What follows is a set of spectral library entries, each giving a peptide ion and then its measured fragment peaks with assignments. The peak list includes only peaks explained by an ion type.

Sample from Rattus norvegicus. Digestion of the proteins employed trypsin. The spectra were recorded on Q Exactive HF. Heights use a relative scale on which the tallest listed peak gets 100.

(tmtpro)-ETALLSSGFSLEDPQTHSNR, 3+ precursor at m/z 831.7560
110.071 : 4 imm H; 120.081 : 19 imm F; 173.128 : 4 internal-LS-CO; 175.119 : 3 y1; 183.113 : 1 internal-LS-H2O
201.123 : 3 internal-LS; 226.119 : 3 internal-PQ; 235.108 : 1 internal-FS; 274.119 : 1 internal-SGF-H2O; 289.162 : 2 y2
292.130 : 3 internal-SGF; 305.214 : 2 cleaved tag; 327.166 : 2 internal-PQT; 358.162 : 1 internal-LED; 376.194 : 7 y3
379.161 : 2 internal-SSGF; 434.257 : 4 b1; 496.226 : 1 y4-NH3; 513.253 : 8 y4; 517.294 : 1 b2-H2O
535.305 : 5 b2; 578.346 : 2 a3; 588.332 : 2 b3-H2O; 606.342 : 32 b3; 614.301 : 10 y5
691.432 : 4 a4; 719.426 : 67 b4; 725.332 : 1 y6-NH3; 742.358 : 4 y6; 821.402 : 4 y7-H2O
822.387 : 7 y7-NH3; 839.412 : 100 y7; 901.531 : 7 b6-H2O; 919.542 : 15 b6; 937.414 : 2 y8-NH3
954.438 : 17 y8; 988.564 : 5 b7-H2O; 1006.576 : 3 b7; 1045.585 : 12 b8-H2O; 1063.596 : 12 b8
1065.472 : 3 y9-H2O; 1066.462 : 2 y9-NH3; 1083.482 : 17 y9; 1182.671 : 2 a9; 1196.565 : 11 y10
1210.665 : 3 b9; 1265.586 : 1 y11-H2O; 1266.573 : 2 y11-NH3; 1279.685 : 5 b10-H2O; 1283.598 : 17 y11
1297.696 : 3 b10; 1430.666 : 5 y12; 1487.688 : 6 y13; 1574.718 : 5 y14; 1654.850 : 3 b13
1661.751 : 5 y15
Conf.: 0.99

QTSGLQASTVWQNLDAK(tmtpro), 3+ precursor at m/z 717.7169
159.092 : 64 imm W; 200.139 : 7 internal-NL-CO; 212.103 : 5 b2-H2O; 213.087 : 3 b2-NH3; 228.134 : 4 internal-NL
229.118 : 3 internal-LD; 230.113 : 5 b2; 242.150 : 3 internal-LQ; 243.109 : 6 internal-QN; 286.152 : 5 internal-VW
299.171 : 3 internal-GLQ; 305.214 : 9 cleaved tag; 315.145 : 16 internal-WQ; 356.156 : 3 b4-H2O; 357.141 : 10 b4-NH3
359.192 : 3 internal-TSGL; 386.203 : 3 internal-SGLQ; 429.188 : 6 internal-WQN; 451.320 : 52 y1; 459.256 : 3 a5
470.223 : 11 b5-NH3; 487.251 : 9 b5; 522.357 : 66 y2; 597.299 : 6 b6-H2O; 598.280 : 6 b6-NH3
615.310 : 9 b6; 619.374 : 4 y3-H2O; 637.384 : 100 y3; 668.337 : 6 b7-H2O; 669.319 : 14 b7-NH3
686.347 : 8 b7; 750.469 : 22 y4; 755.366 : 7 b8-H2O; 847.486 : 8 y5-NH3; 856.415 : 16 b9-H2O
864.511 : 27 y5; 955.483 : 15 b10-H2O; 973.491 : 6 b10; 974.559 : 4 y6-H2O; 975.545 : 9 y6-NH3
992.571 : 5 y6; 1141.564 : 4 b11-H2O; 1161.624 : 3 y7-NH3; 1178.649 : 3 y7
Conf.: 0.99

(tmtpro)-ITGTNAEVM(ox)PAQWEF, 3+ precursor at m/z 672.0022
120.081 : 100 imm F; 159.092 : 43 imm W; 166.086 : 47 y1; 277.118 : 27 y2-H2O; 297.156 : 38 internal-PAQ
305.214 : 13 cleaved tag; 316.130 : 11 internal-M(ox)PA; 390.304 : 8 a1; 418.298 : 38 b1; 444.189 : 7 internal-QWE
519.346 : 18 b2; 576.368 : 18 b3; 612.278 : 7 internal-PAQWE; 659.405 : 23 b4-H2O; 677.415 : 24 b4
773.447 : 18 b5-H2O; 791.458 : 47 b5; 862.495 : 56 b6; 963.544 : 8 a7; 974.514 : 6 b7-NH3
991.538 : 64 b7; 1090.607 : 30 b8; 1173.644 : 13 b9-CH4SO; 1237.641 : 17 b9
Conf.: 0.95

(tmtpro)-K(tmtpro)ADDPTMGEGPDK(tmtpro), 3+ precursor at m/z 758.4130
305.214 : 6 cleaved tag; 451.320 : 21 y1; 566.347 : 4 y2; 663.400 : 20 y3; 709.521 : 1 a1
720.421 : 32 y4; 737.516 : 6 b1; 808.553 : 3 b2; 831.453 : 2 y5-H2O; 849.463 : 6 y5
888.471 : 1 y6-H2O; 906.484 : 23 y6; 923.581 : 22 b3; 1020.598 : 2 b4-H2O; 1037.525 : 8 y7
1038.608 : 100 b4; 1135.660 : 3 b5; 1138.574 : 4 y8; 1208.712 : 4 a6; 1217.613 : 4 y9-H2O
1218.697 : 5 b6-H2O; 1235.625 : 39 y9; 1236.708 : 15 b6; 1339.754 : 5 a7; 1349.739 : 2 b7-H2O
1350.653 : 6 y10; 1367.750 : 9 b7; 1424.769 : 9 b8; 1525.817 : 3 a9; 1536.712 : 2 y12
1553.812 : 15 b9; 1610.835 : 9 b10; 1822.912 : 6 b12; 2273.226 : 46 precursor
Conf.: 0.99

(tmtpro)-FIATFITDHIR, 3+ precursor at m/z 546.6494
110.071 : 20 imm H; 120.081 : 100 imm F; 155.081 : 4 internal-AT-H2O; 158.092 : 2 y1-NH3; 173.092 : 2 internal-AT
175.119 : 25 y1; 213.135 : 4 y3++; 215.139 : 3 internal-IT; 221.128 : 8 internal-TF-CO; 223.155 : 2 internal-HI-CO
249.123 : 3 internal-TF; 251.150 : 4 internal-HI; 253.093 : 4 internal-DH; 288.203 : 7 y2; 305.214 : 11 cleaved tag
336.130 : 2 internal-TDH-H2O; 354.141 : 7 internal-TDH; 408.235 : 5 y3-NH3; 424.288 : 9 a1; 425.262 : 50 y3
452.283 : 63 b1; 467.224 : 5 internal-ITDH; 523.261 : 3 y4-NH3; 537.372 : 6 a2; 540.289 : 18 y4
565.367 : 58 b2; 623.326 : 4 y5-H2O; 624.309 : 5 y5-NH3; 636.404 : 53 b3; 641.336 : 83 y5
709.457 : 4 a4; 719.442 : 40 b4-H2O; 737.396 : 4 y6-NH3; 737.451 : 43 b4; 754.420 : 57 y6
856.525 : 6 a5; 866.509 : 10 b5-H2O; 884.522 : 10 b5; 901.488 : 28 y7; 984.525 : 2 y8-H2O
1002.536 : 16 y8; 1055.560 : 2 y9-H2O; 1073.574 : 8 y9; 1186.658 : 2 y10
Conf.: 0.99

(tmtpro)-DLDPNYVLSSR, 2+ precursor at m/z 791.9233
136.076 : 9 imm Y; 158.092 : 2 y1-NH3; 175.119 : 13 y1; 305.214 : 5 cleaved tag; 375.166 : 2 internal-PNY
392.245 : 2 a1; 420.241 : 6 b1; 445.238 : 2 y4-NH3; 474.235 : 2 internal-PNYV; 533.326 : 2 b2
648.352 : 24 b3; 724.399 : 1 y6; 821.415 : 2 y7-NH3; 859.448 : 7 b5; 917.486 : 3 y8-H2O
918.470 : 3 y8-NH3; 935.494 : 100 y8; 1022.510 : 4 b6; 1050.520 : 3 y9; 1163.605 : 10 y10
1582.838 : 62 precursor
Conf.: 0.99